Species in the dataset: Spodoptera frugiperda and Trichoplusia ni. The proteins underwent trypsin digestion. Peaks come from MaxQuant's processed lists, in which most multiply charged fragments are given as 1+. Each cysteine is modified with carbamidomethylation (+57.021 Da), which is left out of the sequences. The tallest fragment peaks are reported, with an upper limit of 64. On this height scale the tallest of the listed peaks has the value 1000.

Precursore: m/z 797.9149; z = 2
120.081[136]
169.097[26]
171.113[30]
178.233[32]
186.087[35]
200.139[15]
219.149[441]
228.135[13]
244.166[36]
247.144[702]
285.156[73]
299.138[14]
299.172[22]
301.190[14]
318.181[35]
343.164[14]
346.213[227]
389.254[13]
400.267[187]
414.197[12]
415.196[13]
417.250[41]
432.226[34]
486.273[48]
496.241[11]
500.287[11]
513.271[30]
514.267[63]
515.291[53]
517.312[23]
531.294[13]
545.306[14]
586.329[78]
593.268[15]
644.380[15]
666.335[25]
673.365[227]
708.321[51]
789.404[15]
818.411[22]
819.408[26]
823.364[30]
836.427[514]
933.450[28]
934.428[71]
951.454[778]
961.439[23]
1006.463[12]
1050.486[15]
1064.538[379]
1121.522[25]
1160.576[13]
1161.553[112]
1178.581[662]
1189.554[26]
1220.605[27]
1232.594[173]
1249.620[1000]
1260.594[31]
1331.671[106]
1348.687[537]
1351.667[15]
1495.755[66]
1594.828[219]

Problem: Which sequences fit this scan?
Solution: VFVANLDYSADRPK (0.99)

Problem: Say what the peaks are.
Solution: 244.166 = y2+, 400.267 = y3+, 515.291 = y4+, 586.329 = y5+, 673.365 = y6+, 836.427 = y7+, 951.454 = y8+, 1064.538 = y9+, 1178.581 = y10+, 1249.620 = y11+, 1348.687 = y12+, 1495.755 = y13+, 247.144 = b2+, 346.213 = b3+, 417.250 = b4+, 531.294 = b5+, 644.380 = b6+, 1351.667 = b12+, 818.411 = y7-H2O+, 819.408 = y7-NH3+, 933.450 = y8-H2O+, 934.428 = y8-NH3+, 1160.576 = y10-H2O+, 1161.553 = y10-NH3+, 1232.594 = y11-NH3+, 1331.671 = y12-NH3+, 666.335 = y12-NH3++, 514.267 = b5-NH3+, 219.149 = a2+, 389.254 = a4+, 789.404 = prec-NH3++, 1594.828 = prec+, 171.113 = internal VA, 186.087 = internal AN, 200.139 = internal NL-CO, 228.135 = internal NL, 285.156 = internal VAN, 299.172 = internal ANL, 318.181 = internal FVA, 343.164 = internal NLD, 414.197 = internal ANLD, 432.226 = internal FVAN, 120.081 = imm. F